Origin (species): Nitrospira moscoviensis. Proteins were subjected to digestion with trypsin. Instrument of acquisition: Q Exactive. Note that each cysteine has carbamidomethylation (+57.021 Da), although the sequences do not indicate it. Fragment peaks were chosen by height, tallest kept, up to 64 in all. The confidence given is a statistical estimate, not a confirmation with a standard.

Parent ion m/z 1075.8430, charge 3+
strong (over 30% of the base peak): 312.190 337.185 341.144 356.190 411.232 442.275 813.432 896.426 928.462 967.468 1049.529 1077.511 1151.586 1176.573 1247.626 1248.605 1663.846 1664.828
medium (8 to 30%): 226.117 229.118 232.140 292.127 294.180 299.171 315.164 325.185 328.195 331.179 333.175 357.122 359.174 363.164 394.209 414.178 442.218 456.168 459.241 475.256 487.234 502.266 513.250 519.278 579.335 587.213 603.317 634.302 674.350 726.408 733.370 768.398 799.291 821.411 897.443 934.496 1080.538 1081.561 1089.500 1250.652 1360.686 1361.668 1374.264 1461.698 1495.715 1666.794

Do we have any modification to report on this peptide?
Yes, the peptide carries deamidation on N21.

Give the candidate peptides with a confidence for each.
TPIYQAFIDPQDMDETLATFN(deam)SFHPIGR 99%

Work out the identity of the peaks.
232.140 [y(2)]; 442.275 [y(4)]; 579.335 [y(5)]; 726.408 [y(6)]; 813.432 [y(7)]; 928.462 [y(8)]; 1176.573 [y(10)]; 1247.626 [y(11)]; 1360.686 [y(12)]; 312.190 [b(3)]; 475.256 [b(4)]; 603.317 [b(5)]; 674.350 [b(6)]; 821.411 [b(7)]; 934.496 [b(8)]; 1049.529 [b(9)]; 328.195 [y(3)-NH3]; 294.180 [b(3)-H2O]; 341.144 [internal DPQ]; 363.164 [internal YQA]; 456.168 [internal DPQD]; 502.266 [internal PIYQ]; 587.213 [internal PQDMD]

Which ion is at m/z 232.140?
m/z 232.140 is y(2): the last 2 residues (GR), charge 1+.

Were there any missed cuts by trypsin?
No missed sites.

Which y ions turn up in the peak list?
y2, y4, y5, y6, y7, y8, y10, y11 and y12.